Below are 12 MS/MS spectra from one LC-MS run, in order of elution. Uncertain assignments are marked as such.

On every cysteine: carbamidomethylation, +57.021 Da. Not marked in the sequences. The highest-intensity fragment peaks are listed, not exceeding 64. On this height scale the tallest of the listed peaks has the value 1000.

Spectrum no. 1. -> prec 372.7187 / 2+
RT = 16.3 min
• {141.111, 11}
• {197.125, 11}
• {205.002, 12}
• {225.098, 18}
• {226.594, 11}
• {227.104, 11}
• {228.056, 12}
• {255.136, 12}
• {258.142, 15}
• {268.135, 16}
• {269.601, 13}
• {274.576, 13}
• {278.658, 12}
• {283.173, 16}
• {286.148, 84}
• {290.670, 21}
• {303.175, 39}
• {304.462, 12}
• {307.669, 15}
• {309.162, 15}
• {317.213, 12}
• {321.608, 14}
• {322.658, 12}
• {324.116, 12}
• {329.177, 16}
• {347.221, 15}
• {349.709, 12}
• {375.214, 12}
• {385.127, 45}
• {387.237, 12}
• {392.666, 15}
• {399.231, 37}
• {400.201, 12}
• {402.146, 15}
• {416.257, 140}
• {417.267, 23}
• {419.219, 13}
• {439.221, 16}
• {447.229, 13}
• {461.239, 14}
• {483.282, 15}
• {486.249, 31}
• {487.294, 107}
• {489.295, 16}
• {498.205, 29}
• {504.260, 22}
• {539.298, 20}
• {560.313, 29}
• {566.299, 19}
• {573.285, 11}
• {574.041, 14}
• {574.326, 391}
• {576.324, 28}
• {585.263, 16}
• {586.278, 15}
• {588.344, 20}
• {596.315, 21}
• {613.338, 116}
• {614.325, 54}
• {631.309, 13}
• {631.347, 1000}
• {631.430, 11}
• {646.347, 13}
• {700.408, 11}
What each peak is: 258.14 b3, 278.66 y5-H2O^2, 286.15 y2-NH3, 303.18 y2, 307.67 y6-NH3^2, 329.18 b4, 399.23 y3-NH3, 416.26 y3, 487.29 y4, 574.33 y5, 613.34 y6-H2O, 614.33 y6-NH3, 631.35 y6
What it could be:
- IGSAIQR, 99%
Modifications: none
Share of listed intensity explained: 71%
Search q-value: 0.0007

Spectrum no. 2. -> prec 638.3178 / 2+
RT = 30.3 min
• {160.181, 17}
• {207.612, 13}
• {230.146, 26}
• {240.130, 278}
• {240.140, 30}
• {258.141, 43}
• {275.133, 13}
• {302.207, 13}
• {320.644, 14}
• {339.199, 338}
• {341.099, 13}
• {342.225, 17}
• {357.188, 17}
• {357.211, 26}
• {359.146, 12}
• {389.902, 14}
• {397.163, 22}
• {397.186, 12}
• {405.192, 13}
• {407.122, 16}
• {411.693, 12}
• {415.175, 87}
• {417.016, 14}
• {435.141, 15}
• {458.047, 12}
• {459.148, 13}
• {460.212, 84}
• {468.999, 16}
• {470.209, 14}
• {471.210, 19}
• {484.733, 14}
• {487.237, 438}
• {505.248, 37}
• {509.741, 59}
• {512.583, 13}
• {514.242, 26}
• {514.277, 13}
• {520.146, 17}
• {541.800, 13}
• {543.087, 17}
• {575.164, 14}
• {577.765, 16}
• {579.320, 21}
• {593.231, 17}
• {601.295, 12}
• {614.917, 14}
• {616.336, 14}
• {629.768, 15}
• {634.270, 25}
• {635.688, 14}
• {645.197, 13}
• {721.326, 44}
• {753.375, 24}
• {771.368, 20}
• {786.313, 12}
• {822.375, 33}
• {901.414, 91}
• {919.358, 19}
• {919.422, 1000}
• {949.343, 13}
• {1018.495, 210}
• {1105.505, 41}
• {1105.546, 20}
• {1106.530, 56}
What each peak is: none made
What it could be: no reliable match

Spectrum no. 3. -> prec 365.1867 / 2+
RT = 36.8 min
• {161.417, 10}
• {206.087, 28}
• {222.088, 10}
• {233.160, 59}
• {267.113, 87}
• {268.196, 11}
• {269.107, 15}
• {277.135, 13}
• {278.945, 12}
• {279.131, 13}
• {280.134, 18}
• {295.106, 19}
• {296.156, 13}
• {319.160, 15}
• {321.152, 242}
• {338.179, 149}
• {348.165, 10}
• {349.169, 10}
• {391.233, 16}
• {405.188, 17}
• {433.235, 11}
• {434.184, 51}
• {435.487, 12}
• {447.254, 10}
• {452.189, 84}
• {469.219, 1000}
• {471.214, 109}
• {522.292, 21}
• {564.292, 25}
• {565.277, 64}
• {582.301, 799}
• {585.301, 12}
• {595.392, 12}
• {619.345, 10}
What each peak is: none made
What it could be: no peptide assigned

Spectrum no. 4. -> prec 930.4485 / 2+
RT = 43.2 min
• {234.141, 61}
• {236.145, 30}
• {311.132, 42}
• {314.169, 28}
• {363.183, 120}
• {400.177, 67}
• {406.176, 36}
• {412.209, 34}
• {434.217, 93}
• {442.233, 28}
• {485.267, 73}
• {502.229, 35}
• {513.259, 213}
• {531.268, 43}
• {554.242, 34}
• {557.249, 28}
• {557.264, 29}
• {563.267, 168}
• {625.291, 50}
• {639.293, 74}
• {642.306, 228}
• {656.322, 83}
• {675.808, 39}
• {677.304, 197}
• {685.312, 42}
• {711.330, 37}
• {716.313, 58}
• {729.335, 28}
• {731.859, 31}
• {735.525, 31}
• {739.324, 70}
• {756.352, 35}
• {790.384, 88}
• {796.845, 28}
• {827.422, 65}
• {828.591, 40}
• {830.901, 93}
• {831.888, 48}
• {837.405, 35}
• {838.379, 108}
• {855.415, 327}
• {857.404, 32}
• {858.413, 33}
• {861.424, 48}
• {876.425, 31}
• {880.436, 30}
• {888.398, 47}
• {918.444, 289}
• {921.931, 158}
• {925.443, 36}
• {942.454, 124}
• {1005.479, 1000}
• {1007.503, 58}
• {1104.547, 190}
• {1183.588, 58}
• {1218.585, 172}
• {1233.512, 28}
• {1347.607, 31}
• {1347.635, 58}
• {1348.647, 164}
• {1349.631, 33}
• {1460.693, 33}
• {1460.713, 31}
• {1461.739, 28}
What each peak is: 234.14 y2, 314.17 int. AEL, 363.18 y3, 400.18 b4, 434.22 y4, 485.27 a5, 513.26 b5, 563.27 y5, 642.31 b6, 677.30 y6, 739.32 b7-NH3, 756.35 b7, 790.38 y7, 827.42 a8, 830.90 y16^2, 837.41 b8-H2O, 838.38 b8-NH3, 855.42 b8, 861.42 y8, 918.44 y9, 921.93 precursor-NH3^2, 942.45 b9, 1005.48 y10, 1104.55 y11, 1183.59 b12, 1218.59 y12, 1347.64 y13, 1460.71 y14
What it could be:
- AQAELENVSGALNEAESK, 99%
Modifications: none
Share of listed intensity explained: 74%
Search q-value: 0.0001

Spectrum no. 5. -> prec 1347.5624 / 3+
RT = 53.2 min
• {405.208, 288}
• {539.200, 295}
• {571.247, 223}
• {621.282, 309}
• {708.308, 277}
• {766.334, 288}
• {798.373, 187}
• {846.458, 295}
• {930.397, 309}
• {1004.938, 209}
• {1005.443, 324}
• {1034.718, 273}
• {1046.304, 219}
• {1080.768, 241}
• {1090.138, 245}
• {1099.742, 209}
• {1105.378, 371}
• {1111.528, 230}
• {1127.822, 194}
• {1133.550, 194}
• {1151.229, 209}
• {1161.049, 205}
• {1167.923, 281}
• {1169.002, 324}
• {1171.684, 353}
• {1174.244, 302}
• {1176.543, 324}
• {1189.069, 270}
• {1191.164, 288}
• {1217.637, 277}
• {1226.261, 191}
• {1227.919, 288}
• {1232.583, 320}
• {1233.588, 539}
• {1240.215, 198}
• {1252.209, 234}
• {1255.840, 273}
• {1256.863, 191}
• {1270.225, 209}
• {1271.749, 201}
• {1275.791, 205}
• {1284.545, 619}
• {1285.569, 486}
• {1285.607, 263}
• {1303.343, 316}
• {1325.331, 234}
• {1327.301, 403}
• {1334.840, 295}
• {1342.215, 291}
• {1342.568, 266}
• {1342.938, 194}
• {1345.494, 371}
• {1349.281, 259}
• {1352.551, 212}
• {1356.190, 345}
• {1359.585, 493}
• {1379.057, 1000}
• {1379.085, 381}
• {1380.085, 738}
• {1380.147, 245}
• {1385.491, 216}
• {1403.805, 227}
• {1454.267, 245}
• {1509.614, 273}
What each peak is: 405.21 b3, 571.25 y5, 621.28 b5, 708.31 b6, 930.40 y16^2, 1169.00 y20^2, 1284.55 b11, 1379.09 y23^2
What it could be:
- YIQTDSGPYCVPCYDNTFANTCAECQQLIGHDSR, 60%

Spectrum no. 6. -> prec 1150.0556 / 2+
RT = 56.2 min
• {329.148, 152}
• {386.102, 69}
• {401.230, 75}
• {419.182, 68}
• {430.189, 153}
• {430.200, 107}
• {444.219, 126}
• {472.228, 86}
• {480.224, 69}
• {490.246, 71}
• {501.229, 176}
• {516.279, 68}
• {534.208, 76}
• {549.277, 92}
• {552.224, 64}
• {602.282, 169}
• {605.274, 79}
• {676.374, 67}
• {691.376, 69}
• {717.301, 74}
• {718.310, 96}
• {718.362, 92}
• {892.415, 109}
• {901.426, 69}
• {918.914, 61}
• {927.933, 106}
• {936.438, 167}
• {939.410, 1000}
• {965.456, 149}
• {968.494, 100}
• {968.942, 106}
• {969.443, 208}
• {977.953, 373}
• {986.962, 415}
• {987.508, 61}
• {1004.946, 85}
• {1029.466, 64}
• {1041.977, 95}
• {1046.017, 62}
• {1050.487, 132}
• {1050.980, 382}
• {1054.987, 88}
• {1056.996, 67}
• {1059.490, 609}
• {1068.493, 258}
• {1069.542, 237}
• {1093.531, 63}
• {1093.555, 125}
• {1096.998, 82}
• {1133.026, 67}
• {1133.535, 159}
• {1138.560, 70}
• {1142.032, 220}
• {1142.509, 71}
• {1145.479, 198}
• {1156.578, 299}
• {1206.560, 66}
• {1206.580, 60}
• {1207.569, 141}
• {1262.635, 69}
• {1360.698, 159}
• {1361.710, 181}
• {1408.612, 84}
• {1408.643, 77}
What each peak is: 444.22 y4, 691.38 b6, 927.93 y18^2, 939.41 y9, 1093.53 y21^2, 1093.56 b10, 1206.58 y12, 1360.70 b13, 1361.71 b13 M+1, 1408.64 y14
What it could be:
- IPAYFVTVSDPAVPPGEDPDGR, 90%
Modifications: none
Share of listed intensity explained: 21%
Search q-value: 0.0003

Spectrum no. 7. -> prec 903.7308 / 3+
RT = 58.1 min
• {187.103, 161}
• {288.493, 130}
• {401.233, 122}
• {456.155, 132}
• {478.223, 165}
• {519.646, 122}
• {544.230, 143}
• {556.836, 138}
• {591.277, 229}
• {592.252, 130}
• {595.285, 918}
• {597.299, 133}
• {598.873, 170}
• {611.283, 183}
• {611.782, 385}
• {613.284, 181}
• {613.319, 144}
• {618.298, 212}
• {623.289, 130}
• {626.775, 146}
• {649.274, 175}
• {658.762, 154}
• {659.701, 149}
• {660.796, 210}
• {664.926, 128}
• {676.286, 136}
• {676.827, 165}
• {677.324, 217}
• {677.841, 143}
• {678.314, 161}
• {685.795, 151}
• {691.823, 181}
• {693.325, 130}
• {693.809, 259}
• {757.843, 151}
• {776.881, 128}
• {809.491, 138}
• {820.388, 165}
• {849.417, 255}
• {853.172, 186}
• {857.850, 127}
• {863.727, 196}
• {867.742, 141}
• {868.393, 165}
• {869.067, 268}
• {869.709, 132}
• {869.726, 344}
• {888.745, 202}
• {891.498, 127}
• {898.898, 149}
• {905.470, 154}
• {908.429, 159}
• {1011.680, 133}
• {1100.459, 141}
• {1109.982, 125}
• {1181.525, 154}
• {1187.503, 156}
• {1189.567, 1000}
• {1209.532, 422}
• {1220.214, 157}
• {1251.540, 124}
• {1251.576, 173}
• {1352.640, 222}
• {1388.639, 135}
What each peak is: none made
What it could be: none found

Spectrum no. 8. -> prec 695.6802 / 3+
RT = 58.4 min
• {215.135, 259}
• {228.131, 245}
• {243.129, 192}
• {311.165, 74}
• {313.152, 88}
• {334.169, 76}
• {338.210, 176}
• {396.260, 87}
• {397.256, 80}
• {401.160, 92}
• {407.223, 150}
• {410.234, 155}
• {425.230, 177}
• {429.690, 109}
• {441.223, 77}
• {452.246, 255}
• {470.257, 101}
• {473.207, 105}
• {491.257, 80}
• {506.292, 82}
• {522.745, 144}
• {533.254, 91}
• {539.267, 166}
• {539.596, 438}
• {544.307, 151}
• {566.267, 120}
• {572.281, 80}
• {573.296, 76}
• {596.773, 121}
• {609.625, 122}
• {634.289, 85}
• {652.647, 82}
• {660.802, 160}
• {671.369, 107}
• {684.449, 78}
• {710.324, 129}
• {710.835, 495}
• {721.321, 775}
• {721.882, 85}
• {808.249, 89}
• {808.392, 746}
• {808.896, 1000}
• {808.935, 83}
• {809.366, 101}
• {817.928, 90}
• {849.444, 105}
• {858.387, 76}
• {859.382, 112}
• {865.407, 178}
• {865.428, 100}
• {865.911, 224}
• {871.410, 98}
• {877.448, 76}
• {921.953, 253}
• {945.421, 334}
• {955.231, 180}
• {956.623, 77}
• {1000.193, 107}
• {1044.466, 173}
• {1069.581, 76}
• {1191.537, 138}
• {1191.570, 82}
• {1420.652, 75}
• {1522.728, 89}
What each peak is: 215.14 a2, 243.13 b2, 338.21 b3-H2O, 410.23 int. NPVV, 429.69 y7^2, 452.25 b4-H2O, 470.26 b4, 473.21 y8^2, 522.75 y9^2, 660.80 y11^2, 671.37 int. PVVEFV, 710.32 y12^2, 721.32 y6, 808.39 y14^2, 808.90 y14^2 M+1, 858.39 y7, 865.43 y15^2, 877.45 b8-NH3, 921.95 y16^2, 945.42 y8, 1044.47 y9, 1191.57 y10
What it could be:
- ELLNPVVEFVSHPSTTCR, 99%
Modifications: only the fixed ones
Share of listed intensity explained: 51%
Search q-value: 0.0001

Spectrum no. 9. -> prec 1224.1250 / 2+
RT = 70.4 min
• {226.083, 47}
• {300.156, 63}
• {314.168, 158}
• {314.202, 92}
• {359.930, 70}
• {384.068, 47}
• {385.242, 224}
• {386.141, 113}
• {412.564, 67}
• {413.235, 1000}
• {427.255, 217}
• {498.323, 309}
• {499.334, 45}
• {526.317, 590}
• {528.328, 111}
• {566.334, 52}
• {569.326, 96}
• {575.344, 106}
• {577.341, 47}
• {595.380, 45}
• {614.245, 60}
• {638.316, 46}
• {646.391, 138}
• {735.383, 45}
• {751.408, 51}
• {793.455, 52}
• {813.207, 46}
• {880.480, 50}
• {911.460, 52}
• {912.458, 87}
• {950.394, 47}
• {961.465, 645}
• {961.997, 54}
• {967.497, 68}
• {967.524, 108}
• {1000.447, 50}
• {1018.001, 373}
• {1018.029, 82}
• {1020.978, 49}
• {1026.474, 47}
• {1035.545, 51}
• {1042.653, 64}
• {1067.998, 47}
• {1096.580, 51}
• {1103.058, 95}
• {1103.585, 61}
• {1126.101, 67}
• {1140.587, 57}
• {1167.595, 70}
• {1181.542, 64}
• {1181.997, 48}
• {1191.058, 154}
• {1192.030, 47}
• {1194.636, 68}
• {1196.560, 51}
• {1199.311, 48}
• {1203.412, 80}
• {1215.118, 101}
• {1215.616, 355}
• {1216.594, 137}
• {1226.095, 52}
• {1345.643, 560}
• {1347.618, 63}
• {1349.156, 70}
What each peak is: 314.17 b3, 385.24 a4, 413.24 b4, 498.32 a5, 526.32 b5, 575.34 y5, 646.39 y6, 793.46 y7, 880.48 y8, 911.46 b8, 961.47 y17^2, 967.52 y9, 1018.00 y18^2, 1026.47 b9, 1103.06 y20^2, 1194.64 y11, 1215.12 precursor-H2O^2, 1215.62 precursor-NH3^2
What it could be:
- IEAVLPQCDLNNLSSFATSVLR, 99%
Modifications: only the fixed ones
Share of listed intensity explained: 55%
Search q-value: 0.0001

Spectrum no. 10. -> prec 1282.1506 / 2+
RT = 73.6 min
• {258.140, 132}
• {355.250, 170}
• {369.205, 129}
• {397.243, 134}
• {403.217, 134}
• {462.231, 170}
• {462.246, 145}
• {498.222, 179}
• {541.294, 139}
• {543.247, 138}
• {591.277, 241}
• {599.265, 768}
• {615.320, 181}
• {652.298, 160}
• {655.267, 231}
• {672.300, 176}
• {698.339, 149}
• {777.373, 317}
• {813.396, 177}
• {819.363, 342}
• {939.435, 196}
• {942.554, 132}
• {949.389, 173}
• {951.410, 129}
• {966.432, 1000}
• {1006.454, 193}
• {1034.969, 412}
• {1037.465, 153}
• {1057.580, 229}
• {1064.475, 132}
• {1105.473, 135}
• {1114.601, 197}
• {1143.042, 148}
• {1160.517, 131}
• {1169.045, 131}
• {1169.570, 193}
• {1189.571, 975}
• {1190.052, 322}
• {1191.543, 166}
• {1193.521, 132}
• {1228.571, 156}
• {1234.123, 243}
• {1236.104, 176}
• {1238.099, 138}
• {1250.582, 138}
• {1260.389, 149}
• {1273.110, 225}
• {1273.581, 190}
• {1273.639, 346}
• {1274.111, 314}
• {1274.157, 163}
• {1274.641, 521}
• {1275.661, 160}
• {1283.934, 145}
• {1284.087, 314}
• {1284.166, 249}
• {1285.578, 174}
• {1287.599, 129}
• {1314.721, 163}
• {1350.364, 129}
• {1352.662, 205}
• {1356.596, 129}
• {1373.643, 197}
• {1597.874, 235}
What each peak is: 541.29 int. PSVSLG, 543.25 b4, 655.27 b5-NH3, 672.30 b5, 819.36 b6, 942.55 y8, 966.43 b7, 1057.58 y9, 1114.60 y10, 1273.64 precursor-NH3^2, 1314.72 y12, 1597.87 y15
What it could be:
- QWVEEFFPSVSLGDPTLETLLR, 90%
Modifications: none
Share of listed intensity explained: 23%
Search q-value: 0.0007

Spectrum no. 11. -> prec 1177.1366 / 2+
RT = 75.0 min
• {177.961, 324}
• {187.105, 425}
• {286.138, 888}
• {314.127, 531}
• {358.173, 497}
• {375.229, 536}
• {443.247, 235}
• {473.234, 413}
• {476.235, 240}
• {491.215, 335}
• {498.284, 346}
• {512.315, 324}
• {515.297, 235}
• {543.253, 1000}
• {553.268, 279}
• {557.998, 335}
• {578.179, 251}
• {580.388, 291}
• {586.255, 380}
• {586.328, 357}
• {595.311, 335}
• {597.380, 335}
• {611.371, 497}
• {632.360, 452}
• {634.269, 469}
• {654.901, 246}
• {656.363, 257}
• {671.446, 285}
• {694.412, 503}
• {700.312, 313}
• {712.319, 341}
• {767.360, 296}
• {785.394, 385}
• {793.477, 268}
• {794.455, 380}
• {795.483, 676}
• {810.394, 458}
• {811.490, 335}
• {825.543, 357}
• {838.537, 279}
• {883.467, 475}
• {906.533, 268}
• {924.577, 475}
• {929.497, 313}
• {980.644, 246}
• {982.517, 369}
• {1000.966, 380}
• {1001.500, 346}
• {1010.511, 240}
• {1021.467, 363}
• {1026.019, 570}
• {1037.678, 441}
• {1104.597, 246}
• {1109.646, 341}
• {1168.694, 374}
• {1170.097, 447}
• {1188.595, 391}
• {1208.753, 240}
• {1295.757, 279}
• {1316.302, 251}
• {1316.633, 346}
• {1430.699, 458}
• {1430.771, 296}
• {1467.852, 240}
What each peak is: 187.11 a2, 286.14 b3, 498.28 b5, 515.30 y5, 586.33 y6, 611.37 b6, 694.41 b7-H2O, 793.48 b8-H2O, 811.49 b8, 924.58 b9, 929.50 y9, 1037.68 b10, 1295.76 b12, 1316.63 y12
What it could be:
- DVALVLTVLLEEETLEASVGPR, 90%
Modifications: none
Share of listed intensity explained: 24%
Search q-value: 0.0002

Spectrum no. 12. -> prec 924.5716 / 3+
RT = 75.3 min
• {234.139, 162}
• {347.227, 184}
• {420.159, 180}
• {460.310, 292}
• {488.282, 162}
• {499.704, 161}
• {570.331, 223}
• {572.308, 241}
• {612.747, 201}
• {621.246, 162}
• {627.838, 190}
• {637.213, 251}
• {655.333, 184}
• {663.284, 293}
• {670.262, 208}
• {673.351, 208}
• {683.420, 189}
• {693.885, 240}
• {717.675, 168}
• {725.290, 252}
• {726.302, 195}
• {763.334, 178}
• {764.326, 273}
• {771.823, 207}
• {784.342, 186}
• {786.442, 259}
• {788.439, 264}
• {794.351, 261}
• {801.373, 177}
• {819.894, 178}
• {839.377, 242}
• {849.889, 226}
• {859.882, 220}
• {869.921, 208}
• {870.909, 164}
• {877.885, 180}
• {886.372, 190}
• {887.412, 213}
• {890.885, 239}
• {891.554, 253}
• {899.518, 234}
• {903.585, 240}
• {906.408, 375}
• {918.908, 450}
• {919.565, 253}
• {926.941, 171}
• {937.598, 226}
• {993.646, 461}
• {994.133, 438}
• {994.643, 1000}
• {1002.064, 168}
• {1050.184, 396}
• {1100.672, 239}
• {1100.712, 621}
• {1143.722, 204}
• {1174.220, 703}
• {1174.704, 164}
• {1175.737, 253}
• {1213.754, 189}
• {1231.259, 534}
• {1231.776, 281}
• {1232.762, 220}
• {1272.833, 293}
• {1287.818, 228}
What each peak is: 234.14 y2, 347.23 y3, 460.31 y4, 488.28 int. LINF, 572.31 b5, 655.33 b6-H2O, 673.35 b6, 786.44 b7, 899.52 b8, 918.91 precursor-NH3^3, 993.65 y17^2, 1050.18 y18^2, 1100.71 y19^2, 1174.22 y20^2, 1272.83 y11
What it could be:
- TPILM(ox)TILINFLIFIRILGILLSK, 90%
Modifications: oxidation on M5
Share of listed intensity explained: 29%
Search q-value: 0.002

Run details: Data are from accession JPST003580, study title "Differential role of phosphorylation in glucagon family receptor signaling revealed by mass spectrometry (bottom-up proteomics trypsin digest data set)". Sample: Homo sapiens. The study asks which C-terminal tail residues of glucagon-family class B1 GPCRs (GCGR, GIPR, GLP-1R) become phosphorylated after agonist stimulation. In this bottom-up dataset, HEK293-derived cells transiently expressing FLAG-tagged GCGR or GIPR were stimulated for 10 min with 1 µM native peptide agonist or DMSO vehicle. In a further GCGR experiment, cells were treated with a biotinylated agonist or antagonist and the receptor was enriched on streptavidin. Receptors were immunoprecipitated or enriched and digested with trypsin for phosphopeptide quantification. Sample conditions: strain: FreeStyle 293-F; material: cells; treatment: vehicle (DMSO); time: 10 min. Digestion: trypsin.